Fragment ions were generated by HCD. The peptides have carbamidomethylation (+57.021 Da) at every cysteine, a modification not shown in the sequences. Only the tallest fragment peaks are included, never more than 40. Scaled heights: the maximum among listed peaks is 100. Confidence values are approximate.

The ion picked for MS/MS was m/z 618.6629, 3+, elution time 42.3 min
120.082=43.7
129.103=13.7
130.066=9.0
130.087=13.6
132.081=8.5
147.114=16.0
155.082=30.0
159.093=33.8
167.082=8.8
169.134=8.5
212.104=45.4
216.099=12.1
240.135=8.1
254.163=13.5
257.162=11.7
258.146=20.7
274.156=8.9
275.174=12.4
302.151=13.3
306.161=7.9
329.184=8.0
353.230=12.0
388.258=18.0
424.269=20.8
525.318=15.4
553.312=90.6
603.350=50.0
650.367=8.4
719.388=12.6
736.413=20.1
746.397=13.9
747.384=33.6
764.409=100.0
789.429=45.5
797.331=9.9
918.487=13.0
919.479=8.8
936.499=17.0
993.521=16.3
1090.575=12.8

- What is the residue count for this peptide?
  It has 16 residues.

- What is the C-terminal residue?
  K, that is, lysine.

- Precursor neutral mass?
  Neutral mass: 1852.967 Da; formula: (m/z − 1.00728) × 3.

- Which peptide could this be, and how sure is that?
  RPVAEPNPGFWSQLQK, probability 99%

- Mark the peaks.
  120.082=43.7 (immonium F)
129.103=13.7 (y1-H2O)
130.066=9.0 (none)
130.087=13.6 (y1-NH3)
132.081=8.5 (none)
147.114=16.0 (y1)
155.082=30.0 (int. PG)
159.093=33.8 (immonium W)
167.082=8.8 (none)
169.134=8.5 (none)
212.104=45.4 (int. PN)
216.099=12.1 (int. SQ)
240.135=8.1 (none)
254.163=13.5 (b2)
257.162=11.7 (y2-H2O)
258.146=20.7 (y2-NH3)
274.156=8.9 (none)
275.174=12.4 (y2)
302.151=13.3 (int. PGF)
306.161=7.9 (none)
329.184=8.0 (int. SQL)
353.230=12.0 (b3)
388.258=18.0 (y3)
424.269=20.8 (b4)
525.318=15.4 (a5)
553.312=90.6 (b5)
603.350=50.0 (y5)
650.367=8.4 (b6)
719.388=12.6 (none)
736.413=20.1 (a7)
746.397=13.9 (b7-H2O)
747.384=33.6 (b7-NH3)
764.409=100.0 (b7)
789.429=45.5 (y6)
797.331=9.9 (none)
918.487=13.0 (b9)
919.479=8.8 (y7-NH3)
936.499=17.0 (y7)
993.521=16.3 (y8)
1090.575=12.8 (y9)

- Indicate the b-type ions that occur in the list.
  b2, b3, b4, b5, b6, b7 and b9.

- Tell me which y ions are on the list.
  y1, y2, y3, y5, y6, y7, y8 and y9.

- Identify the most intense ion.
  m/z 764.409, ion b7, the first 7 residues (RPVAEPN), charge 1+.